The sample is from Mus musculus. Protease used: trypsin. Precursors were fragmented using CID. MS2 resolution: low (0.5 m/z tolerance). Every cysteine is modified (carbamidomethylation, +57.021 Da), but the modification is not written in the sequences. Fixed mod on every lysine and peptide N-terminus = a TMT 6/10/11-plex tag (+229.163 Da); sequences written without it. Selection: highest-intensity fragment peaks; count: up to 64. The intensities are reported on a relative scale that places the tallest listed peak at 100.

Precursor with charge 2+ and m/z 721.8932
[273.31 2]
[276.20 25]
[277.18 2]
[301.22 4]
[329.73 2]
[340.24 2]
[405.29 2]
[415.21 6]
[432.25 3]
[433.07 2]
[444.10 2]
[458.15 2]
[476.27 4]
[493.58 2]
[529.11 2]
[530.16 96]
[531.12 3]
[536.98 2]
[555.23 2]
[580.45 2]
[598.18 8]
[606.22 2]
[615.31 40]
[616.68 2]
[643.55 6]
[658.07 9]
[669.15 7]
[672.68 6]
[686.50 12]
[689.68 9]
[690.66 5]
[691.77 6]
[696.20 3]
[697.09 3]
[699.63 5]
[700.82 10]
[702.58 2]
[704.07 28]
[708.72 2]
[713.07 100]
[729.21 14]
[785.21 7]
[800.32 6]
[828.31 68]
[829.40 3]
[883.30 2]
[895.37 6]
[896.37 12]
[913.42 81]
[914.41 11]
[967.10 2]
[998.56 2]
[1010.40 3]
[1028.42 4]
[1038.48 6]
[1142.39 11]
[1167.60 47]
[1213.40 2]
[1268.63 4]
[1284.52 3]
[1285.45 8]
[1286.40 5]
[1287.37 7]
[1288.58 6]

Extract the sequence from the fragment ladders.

Precursor: m/z 721.8932; charge: 2+; neutral mass: 1441.772 Da.

Beginning at water plus a proton (19.018), read the y ions from the C-terminus:
y2 276.20: +257.18 = a gap that fits A + W, or C(+57.02) + P, or E + Q, or R + T (order open)
y(n) 615.31: +339.11 = an open gap
y(n) 785.21: +169.90 = a gap that fits A + V, or G + L/I (order open)
y(n) 913.42: +128.21 = Q
y(n) 1028.42: +115.00 = D
y(n) 1142.39: +113.97 = N
MH+ exceeds the last y ion by 300.39, corresponding to A with the terminal +229.16

b ladder, starting at 1.007 for a proton, read from the N-terminus:
b1 301.22: +300.21 = A with the terminal +229.16
b2 415.21: +113.99 = N
b3 530.16: +114.95 = D
b4 658.07: +127.91 = Q
b5 729.21: +71.14 = A
b6 828.31: +99.10 = V
b8 1038.48: +210.17 = a gap that fits L/I + P (order open)
b9 1167.60: +129.12 = E
b10 1268.63: +101.03 = T
Step from the last b ion to MH+ less water: 156.14 = R

Partial sequence: ANDQAV(210.17 Da)ETR.

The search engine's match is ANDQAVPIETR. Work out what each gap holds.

210.17 Da is PI, whose residues add up to 210.137.
Whole peptide: calculated 1441.773 Da, measured 1441.772.

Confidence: 99%
Annotated peaks: {"y2": 276.20, "b1": 301.22, "b2": 415.21, "b3": 530.16, "b3 isotope": 531.12, "y5-NH3": 598.18, "y5": 615.31, "b4": 658.07, "y6-H2O": 696.20, "precursor-H2O²⁺": 713.07, "b5": 729.21, "y7": 785.21, "a6": 800.32, "b6": 828.31, "b6 isotope": 829.40, "y8-H2O": 895.37, "y8-NH3": 896.37, "y8": 913.42, "y8 isotope": 914.41, "y9": 1028.42, "b8": 1038.48, "y10": 1142.39, "b9": 1167.60, "b10": 1268.63}